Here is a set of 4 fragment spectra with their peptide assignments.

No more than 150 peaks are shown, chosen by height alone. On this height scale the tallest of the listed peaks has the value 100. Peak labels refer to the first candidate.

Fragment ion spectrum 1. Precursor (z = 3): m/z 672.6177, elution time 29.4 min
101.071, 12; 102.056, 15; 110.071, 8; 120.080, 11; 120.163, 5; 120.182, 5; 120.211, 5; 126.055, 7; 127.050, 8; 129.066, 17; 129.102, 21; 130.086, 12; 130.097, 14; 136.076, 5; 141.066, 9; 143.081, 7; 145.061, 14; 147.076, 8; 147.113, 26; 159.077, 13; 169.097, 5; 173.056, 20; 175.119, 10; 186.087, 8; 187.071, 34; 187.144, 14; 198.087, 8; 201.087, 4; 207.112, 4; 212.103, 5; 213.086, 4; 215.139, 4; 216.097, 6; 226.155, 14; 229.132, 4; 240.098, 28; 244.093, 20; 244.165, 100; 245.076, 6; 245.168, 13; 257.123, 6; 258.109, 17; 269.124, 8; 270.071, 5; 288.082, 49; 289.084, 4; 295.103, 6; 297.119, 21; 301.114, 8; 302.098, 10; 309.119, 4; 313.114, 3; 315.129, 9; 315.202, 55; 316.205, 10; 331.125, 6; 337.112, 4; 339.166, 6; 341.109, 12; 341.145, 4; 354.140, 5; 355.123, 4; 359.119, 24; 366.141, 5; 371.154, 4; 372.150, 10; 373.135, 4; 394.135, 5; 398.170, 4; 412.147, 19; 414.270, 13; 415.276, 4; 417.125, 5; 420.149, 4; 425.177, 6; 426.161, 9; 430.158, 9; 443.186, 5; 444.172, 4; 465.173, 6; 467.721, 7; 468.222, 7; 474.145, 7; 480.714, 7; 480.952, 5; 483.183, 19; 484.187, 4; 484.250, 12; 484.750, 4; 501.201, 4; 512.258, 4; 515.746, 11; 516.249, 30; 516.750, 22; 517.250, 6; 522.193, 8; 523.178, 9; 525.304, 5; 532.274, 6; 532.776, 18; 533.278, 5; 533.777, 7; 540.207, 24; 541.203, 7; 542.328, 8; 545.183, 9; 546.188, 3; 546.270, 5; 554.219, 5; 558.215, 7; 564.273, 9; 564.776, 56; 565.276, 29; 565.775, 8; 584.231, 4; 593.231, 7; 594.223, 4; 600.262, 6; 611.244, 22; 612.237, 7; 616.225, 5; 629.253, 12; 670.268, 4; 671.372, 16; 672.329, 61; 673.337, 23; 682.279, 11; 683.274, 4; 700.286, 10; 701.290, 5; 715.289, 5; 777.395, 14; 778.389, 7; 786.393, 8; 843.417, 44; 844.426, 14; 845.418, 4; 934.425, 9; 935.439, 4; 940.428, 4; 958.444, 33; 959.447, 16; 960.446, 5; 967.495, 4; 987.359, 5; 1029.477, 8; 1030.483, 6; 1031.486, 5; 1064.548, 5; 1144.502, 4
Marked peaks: 147.113 y_1 +K | 244.165 y_2 +P | 315.202 y_3 +A | 414.270 y_4 +V | 542.328 y_5 +Q | 786.393 y_7 +DE | 843.417 y_8 +G | 958.444 y_9 +D | 1029.477 y_10 +A | 1144.502 y_11 +D | 258.109 b_2 +EQ | 315.129 b_3 +G | 444.172 b_4 +E | 558.215 b_6 +GG | 629.253 b_7 +A | 700.286 b_8 +A | 987.359 b_11 +N(deam)GD | 129.102 y_1-H2O | 130.086 y_1-NH3 | 226.155 y_2-H2O | 525.304 y_5-NH3 | 940.428 y_9-H2O | 240.098 b_2-H2O | 297.119 b_3-H2O | 426.161 b_4-H2O | 483.183 b_5-H2O | 540.207 b_6-H2O | 611.244 b_7-H2O | 682.279 b_8-H2O | 102.056 a_1 | 186.087 GGA internal | 244.093 GEG internal | 257.123 GGAA internal | 288.082 N(deam)GD internal | 301.114 GEGG internal | 302.098 DAD internal | 355.123 DEQ-H2O internal | 359.119 AN(deam)GD internal | 372.150 QGEG internal | 373.135 DEQ internal | 417.125 DGDE internal | 430.158 GDEQ internal | 101.071 imm. Q | 245.168 y_2 isotope | 289.084 N(deam)GD internal isotope | 316.205 y_3 isotope | 415.276 y_4 isotope | 484.187 b_5-H2O isotope | 701.290 b_8 isotope | 844.426 y_8 isotope | 959.447 y_9 isotope | 960.446 y_9 2nd isotope | 1030.483 y_10 isotope | 1031.486 y_10 2nd isotope
Proposed sequence: EQGEGGAAN(deam)GDADGDEQVAPK
Chance of being right: 90%

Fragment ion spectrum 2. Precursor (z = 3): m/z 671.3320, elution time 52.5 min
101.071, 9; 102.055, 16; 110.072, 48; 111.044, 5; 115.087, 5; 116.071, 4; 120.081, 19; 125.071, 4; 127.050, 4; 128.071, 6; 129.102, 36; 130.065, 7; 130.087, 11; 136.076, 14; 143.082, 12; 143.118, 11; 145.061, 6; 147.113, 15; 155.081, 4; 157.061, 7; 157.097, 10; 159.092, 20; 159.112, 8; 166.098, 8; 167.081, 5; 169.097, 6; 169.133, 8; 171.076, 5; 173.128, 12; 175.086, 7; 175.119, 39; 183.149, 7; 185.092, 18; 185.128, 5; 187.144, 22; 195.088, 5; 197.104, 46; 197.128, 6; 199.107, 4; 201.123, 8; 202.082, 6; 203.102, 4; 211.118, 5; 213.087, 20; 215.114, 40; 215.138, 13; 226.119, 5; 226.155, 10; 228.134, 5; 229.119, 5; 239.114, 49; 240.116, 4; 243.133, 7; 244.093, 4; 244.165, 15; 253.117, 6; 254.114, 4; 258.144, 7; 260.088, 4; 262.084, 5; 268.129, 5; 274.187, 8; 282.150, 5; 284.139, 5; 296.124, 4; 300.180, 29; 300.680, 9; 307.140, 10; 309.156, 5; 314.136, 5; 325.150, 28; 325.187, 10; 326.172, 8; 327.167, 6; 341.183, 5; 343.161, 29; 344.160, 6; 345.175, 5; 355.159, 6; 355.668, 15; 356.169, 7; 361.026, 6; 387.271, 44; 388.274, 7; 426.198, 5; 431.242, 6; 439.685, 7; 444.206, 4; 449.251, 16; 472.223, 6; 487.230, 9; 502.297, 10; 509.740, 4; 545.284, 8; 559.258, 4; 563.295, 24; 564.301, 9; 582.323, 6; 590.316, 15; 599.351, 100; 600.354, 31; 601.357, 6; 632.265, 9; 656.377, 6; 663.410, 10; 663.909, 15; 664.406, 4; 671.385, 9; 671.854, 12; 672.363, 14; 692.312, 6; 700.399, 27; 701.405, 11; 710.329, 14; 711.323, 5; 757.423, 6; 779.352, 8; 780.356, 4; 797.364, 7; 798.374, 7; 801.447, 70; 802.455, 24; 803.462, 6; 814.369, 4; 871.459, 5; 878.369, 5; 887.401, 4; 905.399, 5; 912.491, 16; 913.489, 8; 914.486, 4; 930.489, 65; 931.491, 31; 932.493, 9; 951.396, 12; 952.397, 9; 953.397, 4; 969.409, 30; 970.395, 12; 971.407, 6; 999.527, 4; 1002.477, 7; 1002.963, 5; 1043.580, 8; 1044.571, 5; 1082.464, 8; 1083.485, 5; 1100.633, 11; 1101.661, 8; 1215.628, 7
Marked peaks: 175.119 y_1 +R | 274.187 y_2 +V | 387.271 y_3 +L | 502.297 y_4 +D | 599.351 y_5 +P | 300.180 y_5^2+ | 700.399 y_6 +T | 801.447 y_7 +T | 930.489 y_8 +E | 1043.580 y_9 +I | 1215.628 y_11 +N(deam)G | 239.114 b_2 +HT | 449.251 b_4 +PL | 563.295 b_5 +N | 282.150 b_5^2+ | 710.329 b_6 +M(ox) | 355.668 b_6^2+ | 797.364 b_7 +S | 969.409 b_9 +N(deam)G | 582.323 y_5-NH3 | 431.242 b_4-H2O | 545.284 b_5-H2O | 692.312 b_6-H2O | 779.352 b_7-H2O | 951.396 b_9-H2O | 211.118 a_2 | 185.092 PD-CO internal | 199.107 TP internal | 201.123 DL-CO internal | 203.102 TT internal | 213.087 PD internal | 215.138 IE-CO internal | 228.134 LN internal | 229.119 DL internal | 243.133 IE internal | 260.088 SN(deam)G internal | 262.084 NM(ox) internal | 296.124 TPD-H2O internal | 314.136 TPD internal | 325.187 PLN internal | 326.172 PDL internal | 472.223 PLNM(ox) internal | 559.258 PLNM(ox)S internal | 102.055 imm. E | 110.072 imm. H | 240.116 b_2 isotope | 300.680 y_5^2+ isotope | 356.169 b_6^2+ isotope | 388.274 y_3 isotope | 564.301 b_5 isotope | 600.354 y_5 isotope | 601.357 y_5 2nd isotope | 701.405 y_6 isotope | 780.356 b_7-H2O isotope | 798.374 b_7 isotope | 802.455 y_7 isotope | 803.462 y_7 2nd isotope | 931.491 y_8 isotope | 932.493 y_8 2nd isotope | 952.397 b_9-H2O isotope | 953.397 b_9-H2O 2nd isotope
Proposed sequence: HTPLNM(ox)SN(deam)GIETTPDLVR
Chance of being right: 90%

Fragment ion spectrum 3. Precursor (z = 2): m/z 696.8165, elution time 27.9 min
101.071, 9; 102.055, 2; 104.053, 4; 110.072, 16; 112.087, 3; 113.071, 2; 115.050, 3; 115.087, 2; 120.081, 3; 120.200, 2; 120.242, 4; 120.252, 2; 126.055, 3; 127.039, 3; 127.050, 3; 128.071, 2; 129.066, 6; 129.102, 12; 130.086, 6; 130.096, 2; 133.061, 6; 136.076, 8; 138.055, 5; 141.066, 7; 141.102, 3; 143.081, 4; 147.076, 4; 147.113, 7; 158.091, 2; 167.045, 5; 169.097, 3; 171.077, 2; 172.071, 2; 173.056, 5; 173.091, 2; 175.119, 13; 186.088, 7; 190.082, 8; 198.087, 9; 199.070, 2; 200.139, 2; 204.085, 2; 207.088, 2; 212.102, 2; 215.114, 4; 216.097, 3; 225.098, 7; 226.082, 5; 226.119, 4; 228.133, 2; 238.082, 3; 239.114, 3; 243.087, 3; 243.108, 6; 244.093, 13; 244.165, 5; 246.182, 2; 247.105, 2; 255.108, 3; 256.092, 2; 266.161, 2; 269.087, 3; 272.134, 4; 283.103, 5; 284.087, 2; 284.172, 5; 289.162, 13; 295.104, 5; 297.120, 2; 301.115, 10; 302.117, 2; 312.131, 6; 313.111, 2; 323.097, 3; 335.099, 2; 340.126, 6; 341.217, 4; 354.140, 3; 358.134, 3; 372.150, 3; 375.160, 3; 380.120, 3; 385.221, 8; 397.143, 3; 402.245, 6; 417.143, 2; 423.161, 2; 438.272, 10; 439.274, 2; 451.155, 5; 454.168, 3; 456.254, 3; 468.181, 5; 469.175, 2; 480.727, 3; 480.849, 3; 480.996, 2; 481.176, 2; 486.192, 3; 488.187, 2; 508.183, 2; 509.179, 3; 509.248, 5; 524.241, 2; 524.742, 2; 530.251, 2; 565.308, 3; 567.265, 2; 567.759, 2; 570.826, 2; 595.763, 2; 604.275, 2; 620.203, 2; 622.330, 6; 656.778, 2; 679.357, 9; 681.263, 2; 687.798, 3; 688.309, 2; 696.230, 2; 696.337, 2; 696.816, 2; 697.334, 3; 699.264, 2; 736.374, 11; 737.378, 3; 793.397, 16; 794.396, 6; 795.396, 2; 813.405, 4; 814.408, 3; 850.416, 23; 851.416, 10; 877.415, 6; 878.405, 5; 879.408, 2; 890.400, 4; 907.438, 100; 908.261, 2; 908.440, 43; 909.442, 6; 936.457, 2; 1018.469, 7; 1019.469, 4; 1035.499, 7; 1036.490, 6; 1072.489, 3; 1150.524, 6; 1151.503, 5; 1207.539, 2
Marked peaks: 175.119 y_1 +R | 289.162 y_2 +N | 402.245 y_3 +I | 565.308 y_4 +Y | 622.330 y_5 +G | 679.357 y_6 +G | 736.374 y_7 +G | 793.397 y_8 +G | 850.416 y_9 +G | 907.438 y_10 +G | 1035.499 y_11 +Q | 1150.524 y_12 +N(deam) | 1207.539 y_13 +G | 604.275 y_13^2+ | 115.050 b_2 +GG | 186.088 b_3 +A | 243.108 b_4 +G | 358.134 b_5 +N(deam) | 486.192 b_6 +Q | 272.134 y_2-NH3 | 385.221 y_3-NH3 | 1018.469 y_11-NH3 | 595.763 y_13-NH3^2+ | 225.098 b_4-H2O | 340.126 b_5-H2O | 468.181 b_6-H2O | 158.091 a_3 | 215.114 a_4 | 688.309 p-NH3^2+ | 696.816 p^2+ | 129.066 GA internal | 172.071 GGG internal | 173.056 GN(deam) internal | 200.139 IN-CO internal | 216.097 N(deam)Q-CO internal | 228.133 IN internal | 244.093 N(deam)Q internal | 301.115 GN(deam)Q internal | 372.150 AGN(deam)Q internal | 101.071 imm. Q | 112.087 imm. R-NH3 | 136.076 imm. Y | 302.117 GN(deam)Q internal isotope | 737.378 y_7 isotope | 794.396 y_8 isotope | 795.396 y_8 2nd isotope | 851.416 y_9 isotope | 908.440 y_10 isotope | 909.442 y_10 2nd isotope | 1019.469 y_11-NH3 isotope
Proposed sequence: GGAGN(deam)QGGGGGGYINR
Chance of being right: 99%

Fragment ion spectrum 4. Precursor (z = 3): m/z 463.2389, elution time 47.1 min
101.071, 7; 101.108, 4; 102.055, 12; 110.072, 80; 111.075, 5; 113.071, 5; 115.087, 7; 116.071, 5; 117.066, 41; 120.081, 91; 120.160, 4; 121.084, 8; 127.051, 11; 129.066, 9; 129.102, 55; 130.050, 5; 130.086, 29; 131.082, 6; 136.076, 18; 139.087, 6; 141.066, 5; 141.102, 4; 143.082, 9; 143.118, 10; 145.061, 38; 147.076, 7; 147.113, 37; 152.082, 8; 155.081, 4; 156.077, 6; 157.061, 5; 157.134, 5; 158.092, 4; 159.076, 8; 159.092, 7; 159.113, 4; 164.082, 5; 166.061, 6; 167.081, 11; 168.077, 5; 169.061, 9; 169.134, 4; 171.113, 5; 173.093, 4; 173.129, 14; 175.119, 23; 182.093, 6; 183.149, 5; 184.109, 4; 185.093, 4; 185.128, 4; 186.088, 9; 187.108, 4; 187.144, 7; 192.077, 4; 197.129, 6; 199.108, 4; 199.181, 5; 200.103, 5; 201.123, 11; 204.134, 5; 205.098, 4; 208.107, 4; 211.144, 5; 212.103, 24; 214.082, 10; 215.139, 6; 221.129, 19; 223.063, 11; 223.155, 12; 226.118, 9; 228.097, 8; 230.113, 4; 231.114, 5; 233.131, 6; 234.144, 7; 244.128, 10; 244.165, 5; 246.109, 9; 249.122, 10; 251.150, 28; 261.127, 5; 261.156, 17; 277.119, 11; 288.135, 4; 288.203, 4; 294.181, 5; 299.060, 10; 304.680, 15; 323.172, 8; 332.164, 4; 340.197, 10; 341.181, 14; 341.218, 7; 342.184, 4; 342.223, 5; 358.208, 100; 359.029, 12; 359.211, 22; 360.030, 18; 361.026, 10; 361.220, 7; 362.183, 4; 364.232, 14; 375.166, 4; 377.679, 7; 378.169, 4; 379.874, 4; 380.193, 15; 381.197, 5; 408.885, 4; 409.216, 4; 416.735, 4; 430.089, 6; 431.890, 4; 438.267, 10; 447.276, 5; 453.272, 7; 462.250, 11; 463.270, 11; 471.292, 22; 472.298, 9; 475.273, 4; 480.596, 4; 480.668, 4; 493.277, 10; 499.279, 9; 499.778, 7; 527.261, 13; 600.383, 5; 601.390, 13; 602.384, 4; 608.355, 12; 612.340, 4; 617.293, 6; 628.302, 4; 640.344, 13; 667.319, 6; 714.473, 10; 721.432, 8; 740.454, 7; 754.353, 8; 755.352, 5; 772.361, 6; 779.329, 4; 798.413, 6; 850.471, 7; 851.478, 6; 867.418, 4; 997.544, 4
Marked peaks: 147.113 y_1 +K | 261.156 y_2 +N | 131.082 y_2^2+ | 358.208 y_3 +P | 471.292 y_4 +I | 608.355 y_5 +H | 304.680 y_5^2+ | 721.432 y_6 +I | 361.220 y_6^2+ | 850.471 y_7 +E | 997.544 y_8 +F | 499.279 y_8^2+ | 145.061 b_2 +GS | 129.102 y_1-H2O | 130.086 y_1-NH3 | 244.128 y_2-NH3 | 340.197 y_3-H2O | 341.181 y_3-NH3 | 416.735 y_7-H2O^2+ | 127.051 b_2-H2O | 214.082 b_3-H2O | 117.066 a_2 | 141.066 GT-H2O internal | 159.076 GT internal | 183.149 IP-CO internal | 184.109 PN-CO internal | 211.144 IP internal | 212.103 PN internal | 221.129 TF-CO internal | 223.155 IH-CO internal | 228.097 SGT-H2O internal | 231.114 TF-H2O internal | 246.109 SGT internal | 249.122 TF internal | 251.150 IH internal | 277.119 FE internal | 362.183 EIH-H2O internal | 364.232 IHI internal | 378.169 TFE internal | 380.193 EIH internal | 462.250 HIPN internal | 493.277 EIHI internal | 527.261 FEIH internal | 101.108 imm. K | 102.055 imm. E | 110.072 imm. H | 120.081 imm. F | 111.075 imm. H isotope | 121.084 imm. F isotope | 342.184 y_3-NH3 isotope | 359.211 y_3 isotope | 381.197 EIH internal isotope | 472.298 y_4 isotope | 499.778 y_8^2+ isotope | 851.478 y_7 isotope
Proposed sequence: GSSGTFEIHIPNK as its M+1 isotope
Chance of being right: 99%

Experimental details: The material is from Drosophila melanogaster. Digestion of the proteins employed trypsin. The fragmentation method was HCD, and the measurements were made on Q Exactive.